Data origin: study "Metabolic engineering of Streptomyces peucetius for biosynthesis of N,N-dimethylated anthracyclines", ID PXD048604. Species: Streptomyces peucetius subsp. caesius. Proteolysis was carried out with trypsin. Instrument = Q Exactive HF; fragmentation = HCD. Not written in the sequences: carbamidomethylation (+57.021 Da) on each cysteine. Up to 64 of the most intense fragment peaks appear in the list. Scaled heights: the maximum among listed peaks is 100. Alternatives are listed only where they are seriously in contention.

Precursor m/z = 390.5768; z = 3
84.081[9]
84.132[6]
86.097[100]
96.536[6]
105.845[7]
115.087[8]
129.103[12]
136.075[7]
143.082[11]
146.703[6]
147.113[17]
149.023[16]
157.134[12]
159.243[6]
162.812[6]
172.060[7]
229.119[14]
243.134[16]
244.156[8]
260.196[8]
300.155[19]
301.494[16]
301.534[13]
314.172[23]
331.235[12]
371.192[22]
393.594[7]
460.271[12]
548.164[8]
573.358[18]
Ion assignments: 147.11: y1 +K, 260.20: y2 +I, 331.24: y3 +A, 460.27: y4 +E, 573.36: y5 +L, 143.08: b2 +AA, 371.19: b4 +LD, 129.10: y1-H2O, 115.09: a2, 229.12: LD internal, 243.13: LE internal, 300.16: ALD internal, 314.17: LEA internal, 84.08: immonium K-NH3, 86.10: immonium L/I
Assignment: AALDLILEAIK, probability 70%; AALDLIIEAIK, probability 25%
These differ only by I and L, which have the same mass.
Neutral mass: 1168.709 Da